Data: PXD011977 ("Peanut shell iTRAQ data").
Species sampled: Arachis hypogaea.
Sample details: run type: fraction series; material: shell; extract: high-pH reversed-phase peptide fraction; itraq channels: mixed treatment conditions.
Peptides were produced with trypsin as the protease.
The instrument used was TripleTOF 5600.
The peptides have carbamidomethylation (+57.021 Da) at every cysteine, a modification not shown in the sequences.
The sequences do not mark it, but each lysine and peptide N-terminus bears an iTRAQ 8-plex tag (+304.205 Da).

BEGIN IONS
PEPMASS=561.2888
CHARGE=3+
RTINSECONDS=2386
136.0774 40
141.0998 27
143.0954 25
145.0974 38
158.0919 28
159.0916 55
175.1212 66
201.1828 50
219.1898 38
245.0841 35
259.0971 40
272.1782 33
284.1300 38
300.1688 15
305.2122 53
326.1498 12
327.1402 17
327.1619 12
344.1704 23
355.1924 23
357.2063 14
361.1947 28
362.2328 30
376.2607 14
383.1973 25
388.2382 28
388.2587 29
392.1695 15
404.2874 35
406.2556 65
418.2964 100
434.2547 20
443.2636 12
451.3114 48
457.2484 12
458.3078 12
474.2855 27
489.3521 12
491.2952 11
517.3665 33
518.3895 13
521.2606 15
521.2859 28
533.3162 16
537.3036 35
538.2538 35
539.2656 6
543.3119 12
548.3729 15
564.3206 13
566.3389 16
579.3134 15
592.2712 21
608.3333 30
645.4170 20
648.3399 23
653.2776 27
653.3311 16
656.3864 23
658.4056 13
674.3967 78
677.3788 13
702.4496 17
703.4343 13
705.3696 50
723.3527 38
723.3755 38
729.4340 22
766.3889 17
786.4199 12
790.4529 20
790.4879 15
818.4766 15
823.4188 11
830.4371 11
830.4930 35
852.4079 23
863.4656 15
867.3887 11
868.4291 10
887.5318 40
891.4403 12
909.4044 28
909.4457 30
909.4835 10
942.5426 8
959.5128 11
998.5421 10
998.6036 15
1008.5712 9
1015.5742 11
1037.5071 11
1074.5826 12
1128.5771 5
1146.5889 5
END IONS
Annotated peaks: {"175.12": "y1", "361.19": "y2", "474.29": "y3", "674.40": "y5", "830.49": "y7", "959.51": "y8", "406.26": "b1", "537.30": "b2", "608.33": "b3", "723.38": "b4", "852.41": "b5", "909.45": "b6", "158.09": "y1-NH3", "344.17": "y2-NH3", "457.25": "y3-NH3", "543.31": "y4-H2O", "656.39": "y5-H2O", "1128.58": "y10-NH3", "159.09": "imm. W", "305.21": "tag ion"}
Plausible peptides:
- TMADEGVISLWR: 99%
Elemental formula: C67[13C]7H120N19[15N]O22S
Theoretical neutral mass: 1680.8812 Da
Precursor error: -21.8 ppm
Share of listed intensity explained: 29%
Bonds covered: 10 of 11
Observed mass: 1680.845 Da
Stretches of unproven order: I8-S9